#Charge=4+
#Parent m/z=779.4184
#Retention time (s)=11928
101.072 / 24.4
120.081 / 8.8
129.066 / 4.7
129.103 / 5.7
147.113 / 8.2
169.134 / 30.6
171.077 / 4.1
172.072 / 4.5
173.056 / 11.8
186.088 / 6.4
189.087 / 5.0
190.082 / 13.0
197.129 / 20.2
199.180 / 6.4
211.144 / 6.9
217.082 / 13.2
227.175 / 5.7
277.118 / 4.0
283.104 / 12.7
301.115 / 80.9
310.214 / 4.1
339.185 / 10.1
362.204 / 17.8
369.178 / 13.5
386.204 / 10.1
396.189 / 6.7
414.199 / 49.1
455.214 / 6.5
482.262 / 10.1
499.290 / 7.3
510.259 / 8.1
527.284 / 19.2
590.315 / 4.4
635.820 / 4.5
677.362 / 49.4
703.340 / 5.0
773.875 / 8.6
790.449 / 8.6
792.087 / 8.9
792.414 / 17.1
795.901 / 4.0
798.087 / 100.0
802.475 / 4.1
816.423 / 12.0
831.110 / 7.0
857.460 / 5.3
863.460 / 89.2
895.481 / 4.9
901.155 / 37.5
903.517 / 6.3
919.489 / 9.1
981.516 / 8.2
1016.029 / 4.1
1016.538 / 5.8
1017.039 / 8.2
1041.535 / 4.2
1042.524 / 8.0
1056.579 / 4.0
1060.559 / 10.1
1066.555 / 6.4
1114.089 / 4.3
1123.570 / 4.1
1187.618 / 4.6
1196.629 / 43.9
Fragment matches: y1 = 147.11, y3 = 362.20, y5 = 590.32, y7 = 802.48, y8 = 903.52, y19 2+ = 1041.54, y22 2+ = 1196.63, y22 3+ = 798.09, y23 3+ = 831.11, y24 3+ = 863.46, y25 3+ = 901.16, b2 = 173.06, b3 = 301.12, b4 = 414.20, b5 = 527.28, y1-H2O = 129.10, y22-H2O 2+ = 1187.62, b3-H2O = 283.10, b4-H2O = 396.19, b5-NH3 = 510.26, b10-NH3 = 1016.54, a4 = 386.20, a5 = 499.29, int GA = 129.07, int PV-CO = 169.13, int GQ = 186.09, int PV = 197.13, int IL-CO = 199.18, int LP = 211.14, int IL = 227.18, int LPV = 310.21, immonium Q = 101.07
Best match: DGQILPVPNVVVRDVAC[Carbamidomethyl]GANHTLVLDSQK - probable
Precursor error: +4.9 ppm; Share of listed intensity explained: 69%; Protein: Protein RCC2 (RCC2, Q9P258); Position in protein: 321-349; Species: Homo sapiens; Order taken from the database: D1-G2, P8-V10, V11-H21, L23-V24, L25-D26, S27-Q28

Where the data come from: Organism(s): Homo sapiens. The sample: material: colorectal tissue, microdissected cells (FFPE); clinical group: cancer. Protein digestion was performed with trypsin. Fragmentation was done with HCD.